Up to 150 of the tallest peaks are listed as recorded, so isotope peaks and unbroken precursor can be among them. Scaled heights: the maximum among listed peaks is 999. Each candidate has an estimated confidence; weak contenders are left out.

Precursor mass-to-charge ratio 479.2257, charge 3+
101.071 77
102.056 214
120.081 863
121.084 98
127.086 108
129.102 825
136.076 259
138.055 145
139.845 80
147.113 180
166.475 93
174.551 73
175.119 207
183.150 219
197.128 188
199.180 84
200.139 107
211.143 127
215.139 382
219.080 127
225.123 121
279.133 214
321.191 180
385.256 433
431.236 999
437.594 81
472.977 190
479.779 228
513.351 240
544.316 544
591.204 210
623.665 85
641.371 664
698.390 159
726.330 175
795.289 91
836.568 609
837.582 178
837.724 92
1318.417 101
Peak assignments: 101.071 [Imm-Q], 102.056 [Imm-E], 120.081 [Imm-F], 121.084 [Imm-F iso1], 175.119 [y1], 183.150 [int(PL-CO)], 211.143 [int(PL)], 219.080 [b2], 321.191 [y6 2+], 431.236 [y4], 544.316 [y5], 591.204 [b5], 641.371 [y6], 698.390 [y7], 795.289 [b7]
Matches:
1. AM[+15.9949]DEQFGPLGAQR, 99%
Monoisotopic mass: 1434.6562 Da | Explained intensity: 48% | Protein's organism: Flavobacterium johnsoniae | Measured neutral mass: 1434.655 Da

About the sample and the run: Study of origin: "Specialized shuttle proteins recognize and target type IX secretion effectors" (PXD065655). In terms of species, the sample is from Flavobacterium johnsoniae. Recorded for this sample: strain: CJ1827 (streptomycin-resistant derivative of ATCC 17061); material: cell lysate; medium: Casitone Yeast Extract (CYE); extract: anti-GFP co-immunoprecipitation after DSSO cross-linking. The enzyme used for digestion was trypsin. The mass spectrometer used for acquisition was Q Exactive Plus. The software merged each recognised isotope cluster into one peak at charge 1.